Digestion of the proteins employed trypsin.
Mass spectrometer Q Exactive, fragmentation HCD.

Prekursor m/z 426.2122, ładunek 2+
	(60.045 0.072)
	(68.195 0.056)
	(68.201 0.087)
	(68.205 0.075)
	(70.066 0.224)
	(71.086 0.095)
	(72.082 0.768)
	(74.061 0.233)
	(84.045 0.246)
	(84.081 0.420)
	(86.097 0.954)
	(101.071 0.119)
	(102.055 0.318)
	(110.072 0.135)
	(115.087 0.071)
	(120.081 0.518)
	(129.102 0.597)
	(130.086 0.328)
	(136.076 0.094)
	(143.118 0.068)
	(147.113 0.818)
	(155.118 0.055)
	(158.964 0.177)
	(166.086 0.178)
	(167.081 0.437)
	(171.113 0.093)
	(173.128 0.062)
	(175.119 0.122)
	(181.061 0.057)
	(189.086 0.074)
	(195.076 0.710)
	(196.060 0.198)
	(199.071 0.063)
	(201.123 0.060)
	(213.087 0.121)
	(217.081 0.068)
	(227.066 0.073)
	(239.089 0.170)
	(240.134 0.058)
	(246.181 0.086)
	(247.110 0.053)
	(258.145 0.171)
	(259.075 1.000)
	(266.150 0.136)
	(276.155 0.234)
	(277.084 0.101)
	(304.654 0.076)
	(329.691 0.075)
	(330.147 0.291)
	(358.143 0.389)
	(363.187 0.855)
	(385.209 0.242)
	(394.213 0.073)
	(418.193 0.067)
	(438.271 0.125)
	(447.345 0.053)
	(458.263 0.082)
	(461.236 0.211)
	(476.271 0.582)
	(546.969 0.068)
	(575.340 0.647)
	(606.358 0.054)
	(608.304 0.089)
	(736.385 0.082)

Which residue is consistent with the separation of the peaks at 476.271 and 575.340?
That is a gap of 99.069, so it matches valine (V) (residue mass 99.068).

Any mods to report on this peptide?
Yes. The peptide carries the following: oxidation on M2.

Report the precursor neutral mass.
850.410 Da [(m/z − 1.00728) × 2].

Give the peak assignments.
147.113  y1 +K
276.155  y2 +E
363.187  y3 +S
476.271  y4 +L
575.340  y5 +V
277.084  b2 +EM[Oxidation]
129.102  y1-H2O
130.086  y1-NH3
258.145  y2-H2O
458.263  y4-H2O
213.087  b2-CH4SO
259.075  b2-H2O
358.143  b3-H2O
102.055  a1
394.213  parent-CH4SO(2+)
173.128  LS-CO internal
189.086  SE-CO internal
199.071  SE-H2O internal
201.123  LS internal
217.081  SE internal
247.110  M[Oxidation]V internal
60.045  Imm-S
72.082  Imm-V
84.045  Imm-E-H2O
84.081  Imm-K-NH3
86.097  Imm-L/I

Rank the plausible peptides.
EM[Oxidation]VLSEK
Confidence: confident, 99%

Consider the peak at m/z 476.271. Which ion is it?
That peak, m/z 476.271, is y4: the last 4 residues (LSEK), charge 1+.

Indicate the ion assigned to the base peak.
m/z 259.075 represents b2-H2O, namely the first 2 residues (EM), charge 1+ after loss of water.

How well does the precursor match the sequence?
By calculation the m/z is 426.2126, which means an error of -0.9 ppm.